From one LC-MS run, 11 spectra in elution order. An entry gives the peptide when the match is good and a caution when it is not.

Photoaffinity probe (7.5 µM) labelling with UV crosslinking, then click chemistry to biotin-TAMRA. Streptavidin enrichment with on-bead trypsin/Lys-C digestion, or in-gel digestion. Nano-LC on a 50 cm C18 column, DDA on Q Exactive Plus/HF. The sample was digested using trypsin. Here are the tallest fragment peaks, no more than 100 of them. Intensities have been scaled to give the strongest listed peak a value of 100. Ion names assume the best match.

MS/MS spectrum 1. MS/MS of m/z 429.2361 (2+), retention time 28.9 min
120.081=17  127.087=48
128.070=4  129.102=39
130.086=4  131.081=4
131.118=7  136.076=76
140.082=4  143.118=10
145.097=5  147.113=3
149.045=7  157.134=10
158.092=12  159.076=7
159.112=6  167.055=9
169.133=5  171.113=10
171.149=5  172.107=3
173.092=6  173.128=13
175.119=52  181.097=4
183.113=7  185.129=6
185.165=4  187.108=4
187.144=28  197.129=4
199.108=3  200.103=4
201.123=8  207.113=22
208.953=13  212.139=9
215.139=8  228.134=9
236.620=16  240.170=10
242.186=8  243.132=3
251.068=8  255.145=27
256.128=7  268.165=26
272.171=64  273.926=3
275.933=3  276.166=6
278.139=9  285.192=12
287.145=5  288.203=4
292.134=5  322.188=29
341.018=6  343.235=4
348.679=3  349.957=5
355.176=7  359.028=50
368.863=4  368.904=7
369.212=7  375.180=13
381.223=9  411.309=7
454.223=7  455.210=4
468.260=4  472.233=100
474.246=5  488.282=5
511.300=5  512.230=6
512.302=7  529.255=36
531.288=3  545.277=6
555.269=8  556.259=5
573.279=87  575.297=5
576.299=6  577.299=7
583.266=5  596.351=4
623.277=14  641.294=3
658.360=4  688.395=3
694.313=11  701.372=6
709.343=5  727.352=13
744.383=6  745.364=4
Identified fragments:
175.119,y1
272.171,y2
375.180,y3
472.233,y4
236.620,y4^2
573.279,y5
287.145,y5^2
744.383,y6
285.192,b2
158.092,y1-NH3
255.145,y2-NH3
454.223,y4-H2O
455.210,y4-NH3
555.269,y5-H2O
556.259,y5-NH3
278.139,y5-H2O^2
727.352,y6-NH3
268.165,b2-NH3
369.212,b3-NH3
Possible peptides:
#1 LK[+43.0058]TPCPR (confidence 0.40)
Neutral mass: 856.458 Da

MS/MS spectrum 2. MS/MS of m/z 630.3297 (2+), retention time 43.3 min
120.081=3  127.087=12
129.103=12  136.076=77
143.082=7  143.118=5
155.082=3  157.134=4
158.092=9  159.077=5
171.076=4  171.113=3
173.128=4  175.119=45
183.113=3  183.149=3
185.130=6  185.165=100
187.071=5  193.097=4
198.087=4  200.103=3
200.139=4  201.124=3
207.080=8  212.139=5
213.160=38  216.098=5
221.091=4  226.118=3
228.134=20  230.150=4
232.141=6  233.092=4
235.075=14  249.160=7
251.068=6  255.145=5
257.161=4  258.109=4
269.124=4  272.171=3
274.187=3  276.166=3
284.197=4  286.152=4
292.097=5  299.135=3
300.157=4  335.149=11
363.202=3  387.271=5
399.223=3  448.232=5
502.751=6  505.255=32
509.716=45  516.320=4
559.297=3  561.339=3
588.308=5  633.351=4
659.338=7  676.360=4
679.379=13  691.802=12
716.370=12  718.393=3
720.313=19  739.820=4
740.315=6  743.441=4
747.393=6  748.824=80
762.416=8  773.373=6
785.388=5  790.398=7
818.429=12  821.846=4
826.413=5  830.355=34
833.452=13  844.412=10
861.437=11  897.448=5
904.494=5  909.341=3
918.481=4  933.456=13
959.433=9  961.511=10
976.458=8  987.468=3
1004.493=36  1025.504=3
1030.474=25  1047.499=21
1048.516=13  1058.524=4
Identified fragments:
175.119,y1
232.141,y2
335.149,y3
448.232,y4
505.255,y5
676.360,y6
790.398,y7
861.437,y8
976.458,y9
1047.499,y10
213.160,b2
284.197,b3
399.223,b4
158.092,y1-NH3
773.373,y7-NH3
844.412,y8-NH3
959.433,y9-NH3
1030.474,y10-NH3
185.165,a2
258.109,int(ADA)
300.157,int(IAD)
Possible peptides:
#1 VIADANK[+43.0058]GLCGR (confidence 0.40)
Neutral mass: 1258.645 Da

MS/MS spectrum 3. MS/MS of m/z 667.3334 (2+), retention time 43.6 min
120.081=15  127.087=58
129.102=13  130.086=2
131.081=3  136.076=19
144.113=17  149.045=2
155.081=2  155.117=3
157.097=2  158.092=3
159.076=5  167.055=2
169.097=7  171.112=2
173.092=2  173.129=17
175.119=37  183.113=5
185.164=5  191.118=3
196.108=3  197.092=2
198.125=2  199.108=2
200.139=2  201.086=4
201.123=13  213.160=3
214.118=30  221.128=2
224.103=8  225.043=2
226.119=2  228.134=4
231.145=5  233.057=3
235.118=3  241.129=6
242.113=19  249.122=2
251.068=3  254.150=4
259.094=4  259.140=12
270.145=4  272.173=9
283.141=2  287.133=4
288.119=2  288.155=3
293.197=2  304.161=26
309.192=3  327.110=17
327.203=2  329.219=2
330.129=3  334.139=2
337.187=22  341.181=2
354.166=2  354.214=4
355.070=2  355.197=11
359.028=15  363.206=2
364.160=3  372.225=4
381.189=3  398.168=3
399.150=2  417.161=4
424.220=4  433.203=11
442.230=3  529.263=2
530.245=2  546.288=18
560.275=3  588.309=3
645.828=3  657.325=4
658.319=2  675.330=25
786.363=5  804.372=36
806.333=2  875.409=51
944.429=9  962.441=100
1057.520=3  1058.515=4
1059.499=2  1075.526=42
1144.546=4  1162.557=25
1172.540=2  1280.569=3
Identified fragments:
175.119,y1
304.161,y2
433.203,y3
546.288,y4
675.330,y5
804.372,y6
875.409,y7
962.441,y8
1075.526,y9
1162.557,y10
259.140,b2
372.225,b3
158.092,y1-NH3
287.133,y2-NH3
529.263,y4-NH3
657.325,y5-H2O
786.363,y6-H2O
944.429,y8-H2O
1057.520,y9-H2O
1144.546,y10-H2O
241.129,b2-H2O
242.113,b2-NH3
354.214,b3-H2O
355.197,b3-NH3
442.230,b4-NH3
144.113,a1
231.145,a2
131.081,int(SA-CO)
159.076,int(SA)
173.092,int(AE-CO)
173.129,int(SL-CO)
183.113,int(SL-H2O)
201.086,int(AE)
201.123,int(SL)
259.094,int(EE)
270.145,int(SLS-H2O)
288.119,int(SAE)
288.155,int(SLS)
330.129,int(AEE)
417.161,int(SAEE)
1058.515,y9-H2O 13C
Possible peptides:
#1 K(carb)SLSAEEIEER (confidence 0.90)
Intensity explained: 63%
Protein: Cytosolic purine 5'-nucleotidase (PTSG_12614, F2UHD5)
Neutral mass: 1332.652 Da

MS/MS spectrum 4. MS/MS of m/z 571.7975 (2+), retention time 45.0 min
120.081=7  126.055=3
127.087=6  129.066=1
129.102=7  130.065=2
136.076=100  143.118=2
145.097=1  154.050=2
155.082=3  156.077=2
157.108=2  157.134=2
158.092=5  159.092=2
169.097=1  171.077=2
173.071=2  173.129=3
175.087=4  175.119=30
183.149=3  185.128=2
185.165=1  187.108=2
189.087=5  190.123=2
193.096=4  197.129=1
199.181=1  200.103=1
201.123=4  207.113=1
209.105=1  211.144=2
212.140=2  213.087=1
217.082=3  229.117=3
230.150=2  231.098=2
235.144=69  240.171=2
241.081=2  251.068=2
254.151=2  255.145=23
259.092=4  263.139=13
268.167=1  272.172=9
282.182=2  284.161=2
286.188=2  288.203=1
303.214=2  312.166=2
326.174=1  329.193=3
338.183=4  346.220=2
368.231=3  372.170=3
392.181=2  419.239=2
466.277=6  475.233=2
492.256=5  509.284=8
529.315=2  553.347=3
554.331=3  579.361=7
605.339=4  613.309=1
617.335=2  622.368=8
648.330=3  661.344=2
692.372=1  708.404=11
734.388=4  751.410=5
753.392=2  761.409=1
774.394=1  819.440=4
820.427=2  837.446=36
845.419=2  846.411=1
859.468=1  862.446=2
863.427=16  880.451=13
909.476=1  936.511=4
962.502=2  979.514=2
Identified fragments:
175.119,y1
346.220,y2
509.284,y3
622.368,y4
751.410,y5
880.451,y6
979.514,y7
263.139,b2
392.181,b3
157.108,y1-H2O
158.092,y1-NH3
329.193,y2-NH3
492.256,y3-NH3
605.339,y4-NH3
734.388,y5-NH3
862.446,y6-H2O
863.427,y6-NH3
962.502,y7-NH3
235.144,a2
201.123,int(VE-CO)
229.117,int(VE)
231.098,int(EE-CO)
241.081,int(EE-H2O)
259.092,int(EE)
136.076,immonium Y
Possible peptides:
#1 YVEELYK(carb)R (confidence 0.85)
Intensity explained: 55%
Protein: Ribosomal protein L15 (PTSG_08152, F2UI53)
Neutral mass: 1141.580 Da

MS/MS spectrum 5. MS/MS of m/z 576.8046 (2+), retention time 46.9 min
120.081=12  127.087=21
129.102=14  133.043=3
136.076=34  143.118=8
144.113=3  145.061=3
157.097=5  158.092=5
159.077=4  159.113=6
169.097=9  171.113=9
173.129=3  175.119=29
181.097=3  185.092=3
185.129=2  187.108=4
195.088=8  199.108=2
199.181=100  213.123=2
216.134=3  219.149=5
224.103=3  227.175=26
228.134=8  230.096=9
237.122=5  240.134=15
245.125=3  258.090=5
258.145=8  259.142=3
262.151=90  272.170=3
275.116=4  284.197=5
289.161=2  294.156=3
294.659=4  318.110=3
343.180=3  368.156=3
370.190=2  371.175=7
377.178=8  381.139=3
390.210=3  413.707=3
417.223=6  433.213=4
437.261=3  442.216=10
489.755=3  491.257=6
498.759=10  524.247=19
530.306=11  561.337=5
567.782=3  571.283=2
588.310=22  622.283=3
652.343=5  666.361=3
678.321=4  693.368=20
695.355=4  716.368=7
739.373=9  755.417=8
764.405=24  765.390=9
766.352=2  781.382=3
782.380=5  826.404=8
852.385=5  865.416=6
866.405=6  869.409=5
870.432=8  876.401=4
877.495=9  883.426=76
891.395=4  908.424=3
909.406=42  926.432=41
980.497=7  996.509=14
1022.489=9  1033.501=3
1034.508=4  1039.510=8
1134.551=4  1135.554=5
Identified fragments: no assignments
Possible peptides: unknown
Neutral mass: 1151.595 Da

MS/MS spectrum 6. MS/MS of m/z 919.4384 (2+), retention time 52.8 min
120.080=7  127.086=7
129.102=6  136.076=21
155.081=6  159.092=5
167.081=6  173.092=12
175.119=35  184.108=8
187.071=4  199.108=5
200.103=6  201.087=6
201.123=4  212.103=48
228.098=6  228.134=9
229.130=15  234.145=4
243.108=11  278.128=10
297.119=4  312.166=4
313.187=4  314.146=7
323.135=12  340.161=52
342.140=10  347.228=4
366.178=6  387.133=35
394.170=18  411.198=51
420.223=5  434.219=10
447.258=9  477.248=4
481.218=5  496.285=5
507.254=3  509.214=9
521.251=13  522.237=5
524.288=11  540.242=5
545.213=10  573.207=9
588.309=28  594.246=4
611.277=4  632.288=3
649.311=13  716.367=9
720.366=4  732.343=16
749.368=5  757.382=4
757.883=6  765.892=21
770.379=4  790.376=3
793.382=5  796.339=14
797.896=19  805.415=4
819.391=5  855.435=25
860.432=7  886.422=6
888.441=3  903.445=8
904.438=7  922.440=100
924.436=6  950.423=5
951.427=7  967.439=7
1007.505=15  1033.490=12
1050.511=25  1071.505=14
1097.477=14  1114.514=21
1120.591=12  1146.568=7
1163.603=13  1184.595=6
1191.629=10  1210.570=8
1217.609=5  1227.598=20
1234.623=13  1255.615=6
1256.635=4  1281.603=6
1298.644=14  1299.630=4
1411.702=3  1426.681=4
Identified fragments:
175.119,y1
278.128,y2
434.219,y4
521.251,y5
649.311,y6
796.339,y7
967.439,y8
1114.514,y9
1227.598,y10
1298.644,y11
1426.681,y12
819.391,y14^2
201.087,b2
540.242,b5
611.277,b6
632.288,y6-NH3
732.343,y7-CH4SO
903.445,y8-CH4SO
950.423,y8-NH3
1050.511,y9-CH4SO
1097.477,y9-NH3
1163.603,y10-CH4SO
1210.570,y10-NH3
1281.603,y11-NH3
394.170,b4-H2O
522.237,b5-H2O
594.246,b6-NH3
1299.630,b11-H2O
173.092,a2
313.187,int(QAI)
314.146,int(NQA)
340.161,int(PNQ)
411.198,int(PNQA)
120.080,immonium F
Possible peptides:
#1 AEPNQAIFK[+43.0058]M[+15.9949]QSGVCR (confidence 0.40)
Neutral mass: 1836.862 Da

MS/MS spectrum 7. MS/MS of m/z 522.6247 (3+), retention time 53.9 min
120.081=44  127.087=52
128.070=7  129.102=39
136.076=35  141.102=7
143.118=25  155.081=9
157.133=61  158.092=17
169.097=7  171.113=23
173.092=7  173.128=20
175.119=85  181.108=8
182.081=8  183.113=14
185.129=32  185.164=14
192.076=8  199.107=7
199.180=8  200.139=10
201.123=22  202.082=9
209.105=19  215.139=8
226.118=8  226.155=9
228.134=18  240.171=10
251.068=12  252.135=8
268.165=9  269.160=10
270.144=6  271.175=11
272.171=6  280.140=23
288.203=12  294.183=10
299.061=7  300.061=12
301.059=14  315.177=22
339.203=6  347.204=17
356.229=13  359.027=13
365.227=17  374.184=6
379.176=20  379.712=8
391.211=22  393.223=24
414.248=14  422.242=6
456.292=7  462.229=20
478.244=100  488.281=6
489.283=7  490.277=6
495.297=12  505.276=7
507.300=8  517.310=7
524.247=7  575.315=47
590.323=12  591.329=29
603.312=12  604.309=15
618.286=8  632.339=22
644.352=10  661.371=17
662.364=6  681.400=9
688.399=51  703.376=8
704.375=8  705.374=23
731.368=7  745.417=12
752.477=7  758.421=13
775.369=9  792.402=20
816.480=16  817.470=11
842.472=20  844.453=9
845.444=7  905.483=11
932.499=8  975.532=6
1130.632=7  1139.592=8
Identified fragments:
175.119,y1
288.203,y2
391.211,y3
478.244,y4
591.329,y5
705.374,y6
792.402,y7
905.483,y8
185.129,b2
393.223,b4
490.277,b5
661.371,b6
975.532,b9
158.092,y1-NH3
271.175,y2-NH3
374.184,y3-NH3
775.369,y7-NH3
644.352,b6-NH3
844.453,b8-NH3
422.242,b8-H2O^2
157.133,a2
365.227,a4
280.140,int(AAH)
Possible peptides:
#1 LAAHPK[+43.0058]LSNLSCLR (confidence 0.40)
Neutral mass: 1564.852 Da

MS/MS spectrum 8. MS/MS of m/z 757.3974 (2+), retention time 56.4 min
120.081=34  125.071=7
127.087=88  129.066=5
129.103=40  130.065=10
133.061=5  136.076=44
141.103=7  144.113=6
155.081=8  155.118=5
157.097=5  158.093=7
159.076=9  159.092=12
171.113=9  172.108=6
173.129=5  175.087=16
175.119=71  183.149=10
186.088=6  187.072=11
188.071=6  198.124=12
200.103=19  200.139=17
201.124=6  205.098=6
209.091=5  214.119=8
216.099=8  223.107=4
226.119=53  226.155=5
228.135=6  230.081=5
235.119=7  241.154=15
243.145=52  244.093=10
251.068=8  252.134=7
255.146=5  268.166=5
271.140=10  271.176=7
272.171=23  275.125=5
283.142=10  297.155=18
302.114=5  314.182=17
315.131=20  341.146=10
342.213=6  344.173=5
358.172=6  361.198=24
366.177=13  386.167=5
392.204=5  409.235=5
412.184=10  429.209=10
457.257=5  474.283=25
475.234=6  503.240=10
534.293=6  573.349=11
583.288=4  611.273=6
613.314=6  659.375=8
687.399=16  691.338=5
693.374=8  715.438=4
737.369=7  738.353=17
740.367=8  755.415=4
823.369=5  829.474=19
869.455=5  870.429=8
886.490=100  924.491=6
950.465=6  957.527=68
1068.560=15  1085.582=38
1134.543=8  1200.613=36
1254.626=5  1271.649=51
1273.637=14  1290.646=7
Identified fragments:
175.119,y1
361.198,y2
474.283,y3
573.349,y4
687.399,y5
829.474,y7
886.490,y8
957.527,y9
1085.582,y10
1200.613,y11
1271.649,y12
243.145,b2
314.182,b3
429.209,b4
158.093,y1-NH3
344.173,y2-NH3
457.257,y3-NH3
869.455,y8-NH3
1068.560,y10-NH3
1254.626,y12-NH3
226.119,b2-NH3
297.155,b3-NH3
412.184,b4-NH3
611.273,b6-NH3
738.353,b8-H2O
129.066,int(AG)
159.076,int(AD-CO)
172.108,int(QA-CO)
186.088,int(AN)
187.072,int(AD)
200.103,int(QA)
214.119,int(NV)
216.099,int(DQ-CO)
244.093,int(DQ)
271.140,int(AGAA)
315.131,int(ADQ)
358.172,int(K(carb)AD)
386.167,int(ADQA)
159.092,immonium W
Possible peptides:
#1 AK(carb)ADQAGAANVLWR (confidence 0.80)
#2 (carb)-AKADQAGAANVLWR (confidence 0.10)
These differ only in where the modification sits.
Protein: Uncharacterized protein (PTSG_09997, F2UP74)
Neutral mass: 1512.780 Da

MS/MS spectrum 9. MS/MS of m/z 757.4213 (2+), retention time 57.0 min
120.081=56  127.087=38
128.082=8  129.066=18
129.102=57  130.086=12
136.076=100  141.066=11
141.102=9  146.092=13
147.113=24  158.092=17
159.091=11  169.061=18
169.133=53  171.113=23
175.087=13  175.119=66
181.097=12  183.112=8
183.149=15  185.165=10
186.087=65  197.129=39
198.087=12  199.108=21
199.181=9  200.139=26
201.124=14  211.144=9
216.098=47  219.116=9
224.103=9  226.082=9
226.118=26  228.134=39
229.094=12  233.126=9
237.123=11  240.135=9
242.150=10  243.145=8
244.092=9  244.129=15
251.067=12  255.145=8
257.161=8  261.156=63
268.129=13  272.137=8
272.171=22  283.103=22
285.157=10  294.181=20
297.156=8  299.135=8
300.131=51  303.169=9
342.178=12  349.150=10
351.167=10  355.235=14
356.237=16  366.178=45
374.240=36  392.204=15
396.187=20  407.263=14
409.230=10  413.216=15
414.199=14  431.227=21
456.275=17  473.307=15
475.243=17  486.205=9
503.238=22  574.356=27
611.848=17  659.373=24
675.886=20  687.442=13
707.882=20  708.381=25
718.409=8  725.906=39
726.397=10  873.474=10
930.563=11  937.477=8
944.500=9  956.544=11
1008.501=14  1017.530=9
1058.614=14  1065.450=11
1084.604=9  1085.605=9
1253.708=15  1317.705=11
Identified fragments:
147.113,y1
261.156,y2
374.240,y3
473.307,y4
574.356,y5
687.442,y6
186.087,b2
300.131,b3
413.216,b4
414.199,b7^2
129.102,y1-H2O
130.086,y1-NH3
243.145,y2-H2O
244.129,y2-NH3
456.275,y4-NH3
956.544,y8-NH3
1084.604,y9-NH3
169.061,b2-NH3
283.103,b3-NH3
396.187,b4-NH3
158.092,a2
272.137,a3
342.178,int(NNL)
1085.605,y9-NH3 13C
Possible peptides:
#1 ANNLQDK(carb)ITVINK (confidence 0.40)
Neutral mass: 1512.828 Da

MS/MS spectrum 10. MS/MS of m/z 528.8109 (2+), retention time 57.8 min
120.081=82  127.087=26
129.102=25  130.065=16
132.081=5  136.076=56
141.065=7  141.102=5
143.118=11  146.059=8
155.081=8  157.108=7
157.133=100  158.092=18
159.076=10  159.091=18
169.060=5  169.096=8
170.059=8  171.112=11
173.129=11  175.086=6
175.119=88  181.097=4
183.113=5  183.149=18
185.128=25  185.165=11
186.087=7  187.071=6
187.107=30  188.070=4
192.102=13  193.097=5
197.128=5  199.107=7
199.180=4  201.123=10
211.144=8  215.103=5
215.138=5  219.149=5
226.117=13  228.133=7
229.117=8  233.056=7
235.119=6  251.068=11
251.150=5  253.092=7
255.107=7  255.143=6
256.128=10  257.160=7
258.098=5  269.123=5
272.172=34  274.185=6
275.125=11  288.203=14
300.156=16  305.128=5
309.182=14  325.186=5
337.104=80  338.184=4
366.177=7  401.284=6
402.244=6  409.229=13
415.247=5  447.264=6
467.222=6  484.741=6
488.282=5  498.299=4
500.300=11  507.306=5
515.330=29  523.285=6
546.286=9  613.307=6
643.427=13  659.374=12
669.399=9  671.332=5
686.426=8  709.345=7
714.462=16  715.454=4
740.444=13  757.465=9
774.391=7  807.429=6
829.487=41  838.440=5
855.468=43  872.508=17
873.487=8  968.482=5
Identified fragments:
175.119,y1
288.203,y2
401.284,y3
515.330,y4
686.426,y5
757.465,y6
185.128,b2
300.156,b3
157.108,y1-H2O
158.092,y1-NH3
498.299,y4-NH3
669.399,y5-NH3
740.444,y6-NH3
855.468,y7-NH3
157.133,a2
Possible peptides:
#1 ALDAK(carb)NLLR (confidence 0.85)
Intensity explained: 28%
Protein: FHA domain-containing protein (PTSG_01162, F2U0Z6)
Neutral mass: 1055.607 Da

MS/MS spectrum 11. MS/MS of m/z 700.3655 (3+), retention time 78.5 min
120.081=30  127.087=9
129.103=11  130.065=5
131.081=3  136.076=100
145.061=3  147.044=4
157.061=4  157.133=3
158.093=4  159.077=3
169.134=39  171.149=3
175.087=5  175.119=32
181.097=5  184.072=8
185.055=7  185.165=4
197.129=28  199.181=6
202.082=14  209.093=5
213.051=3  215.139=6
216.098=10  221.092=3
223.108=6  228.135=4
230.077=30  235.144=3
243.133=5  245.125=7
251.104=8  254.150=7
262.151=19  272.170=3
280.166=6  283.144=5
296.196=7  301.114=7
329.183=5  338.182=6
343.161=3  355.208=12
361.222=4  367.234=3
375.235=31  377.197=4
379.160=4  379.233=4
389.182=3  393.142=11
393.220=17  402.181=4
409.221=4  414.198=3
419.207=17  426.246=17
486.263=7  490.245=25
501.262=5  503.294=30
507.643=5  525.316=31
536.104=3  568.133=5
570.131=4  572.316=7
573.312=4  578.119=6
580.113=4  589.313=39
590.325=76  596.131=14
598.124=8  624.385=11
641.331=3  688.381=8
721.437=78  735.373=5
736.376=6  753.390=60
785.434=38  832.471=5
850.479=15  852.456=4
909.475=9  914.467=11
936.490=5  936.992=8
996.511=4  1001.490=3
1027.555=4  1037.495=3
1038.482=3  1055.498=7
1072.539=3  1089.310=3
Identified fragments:
175.119,y1
419.207,y3
490.245,y4
589.313,y5
688.381,y6
785.434,y7
393.220,y7^2
1027.555,y9
159.077,b2
1001.490,b9
158.093,y1-NH3
355.208,y3-CH4SO
402.181,y3-NH3
426.246,y4-CH4SO
525.316,y5-CH4SO
624.385,y6-CH4SO
721.437,y7-CH4SO
361.222,y7-CH4SO^2
850.479,y8-CH4SO
254.150,b3-H2O
641.331,b6-H2O
1055.498,b10-NH3
131.081,a2
Possible peptides:
#1 GTLTDK(carb)INDAIEPVVAPM(ox)R (confidence 0.50)
#2 (carb)-GTLTDKINDAIEPVVAPM(ox)R (confidence 0.35)
These differ only in where the modification sits.
Protein: PH domain-containing protein (PTSG_02497, F2U2D2)
Neutral mass: 2098.075 Da